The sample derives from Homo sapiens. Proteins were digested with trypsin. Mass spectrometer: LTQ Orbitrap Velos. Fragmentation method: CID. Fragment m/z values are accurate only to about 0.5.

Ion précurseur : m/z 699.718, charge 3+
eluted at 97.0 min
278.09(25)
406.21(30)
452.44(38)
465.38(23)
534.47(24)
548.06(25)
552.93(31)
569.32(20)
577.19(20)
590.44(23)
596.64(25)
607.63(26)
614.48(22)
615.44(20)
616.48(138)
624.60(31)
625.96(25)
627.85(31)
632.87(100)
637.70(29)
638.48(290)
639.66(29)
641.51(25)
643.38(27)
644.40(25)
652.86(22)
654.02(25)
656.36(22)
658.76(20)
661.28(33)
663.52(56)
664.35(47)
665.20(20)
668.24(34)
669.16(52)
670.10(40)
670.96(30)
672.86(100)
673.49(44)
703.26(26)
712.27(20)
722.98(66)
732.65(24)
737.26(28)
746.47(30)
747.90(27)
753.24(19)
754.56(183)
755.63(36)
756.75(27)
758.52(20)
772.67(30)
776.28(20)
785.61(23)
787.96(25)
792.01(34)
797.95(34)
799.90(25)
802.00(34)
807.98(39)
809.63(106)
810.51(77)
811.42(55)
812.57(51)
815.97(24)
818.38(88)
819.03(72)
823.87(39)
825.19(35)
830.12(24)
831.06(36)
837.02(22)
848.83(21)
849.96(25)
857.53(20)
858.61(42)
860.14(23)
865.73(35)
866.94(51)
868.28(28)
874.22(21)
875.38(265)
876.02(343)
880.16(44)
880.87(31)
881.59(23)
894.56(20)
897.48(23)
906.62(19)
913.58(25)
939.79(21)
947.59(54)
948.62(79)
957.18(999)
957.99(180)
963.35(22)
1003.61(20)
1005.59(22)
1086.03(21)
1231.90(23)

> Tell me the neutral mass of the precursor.
2096.132 Da = 3 × (m/z − 1.00728).

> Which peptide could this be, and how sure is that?
#1 ALYNQYIHFK(+8)ETEILAK(+8)	very high, 99%

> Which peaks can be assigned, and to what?
* 452.44 = y4
* 590.44 = b5
* 616.48 = y10^2
* 638.48 = y15^3
* 672.86 = y11^2
* 754.56 = y12^2
* 809.63 = y13-H2O^2
* 818.38 = y13^2
* 875.38 = y14^2
* 947.59 = y8
* 957.18 = y15^2
* 1003.61 = b8

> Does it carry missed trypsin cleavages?
Missed sites: 0.